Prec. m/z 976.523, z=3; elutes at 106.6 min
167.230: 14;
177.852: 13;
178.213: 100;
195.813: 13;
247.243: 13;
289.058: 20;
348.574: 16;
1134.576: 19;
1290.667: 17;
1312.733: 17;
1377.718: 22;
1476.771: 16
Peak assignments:
1134.576: y11
1290.667: y13
1377.718: y14
1476.771: y15
Assignment: VK[+114.0429]AEVQNLGGELVVSGVDSAMSLIQAAK
Confidence in the match: 60%
Alternative assignments: other, 40%
Neutral mass: 2926.547 Da

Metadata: The sample analysed here came from Homo sapiens. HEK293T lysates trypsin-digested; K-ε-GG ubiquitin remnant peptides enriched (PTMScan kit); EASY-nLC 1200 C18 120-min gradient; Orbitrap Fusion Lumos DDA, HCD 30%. Experimental condition: strain: HEK293T; material: cells; genotype: mysterin RING finger mutant (H4014N) overexpression; extract: K-ε-GG ubiquitin remnant peptide enrichment. The proteins were cleaved with trypsin. Instrument: Orbitrap Fusion Lumos; fragmentation: HCD.